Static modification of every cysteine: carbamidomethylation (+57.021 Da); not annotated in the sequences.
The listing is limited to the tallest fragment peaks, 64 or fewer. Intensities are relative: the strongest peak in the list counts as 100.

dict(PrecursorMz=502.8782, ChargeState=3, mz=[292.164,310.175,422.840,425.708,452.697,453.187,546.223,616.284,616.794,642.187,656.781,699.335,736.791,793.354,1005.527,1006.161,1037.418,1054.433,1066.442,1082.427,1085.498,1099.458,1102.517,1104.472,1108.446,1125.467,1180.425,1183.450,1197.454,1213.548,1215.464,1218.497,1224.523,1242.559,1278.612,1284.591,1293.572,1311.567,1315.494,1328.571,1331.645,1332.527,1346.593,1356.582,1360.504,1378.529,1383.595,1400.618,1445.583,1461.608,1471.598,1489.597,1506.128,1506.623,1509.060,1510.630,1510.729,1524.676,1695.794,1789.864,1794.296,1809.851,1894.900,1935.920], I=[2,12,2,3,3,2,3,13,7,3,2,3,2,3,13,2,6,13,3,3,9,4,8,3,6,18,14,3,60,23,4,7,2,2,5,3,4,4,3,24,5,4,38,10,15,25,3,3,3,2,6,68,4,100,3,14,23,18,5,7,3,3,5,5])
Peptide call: CNAYNISDVCYK [weak, 60%]
Fragment matches:
- 310.175: y2
- 616.794: y10^2
- 1346.593: y11
- 1037.418: b9
- 1197.454: b10
- 1360.504: b11
- 292.164: y2-H2O
- 453.187: y3-NH3
- 1328.571: y11-H2O
- 1180.425: b10-NH3
- 1332.527: a11
- 1506.623: precursor

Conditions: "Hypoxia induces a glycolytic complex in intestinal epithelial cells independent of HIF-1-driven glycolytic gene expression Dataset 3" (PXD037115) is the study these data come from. Sample source (organism): Homo sapiens. The sample: strain: Caco-2; material: cells. Digestion: trypsin. The instrument used was Q Exactive. Processing: isotope clusters collapsed and converted to charge 1; other peaks left as measured.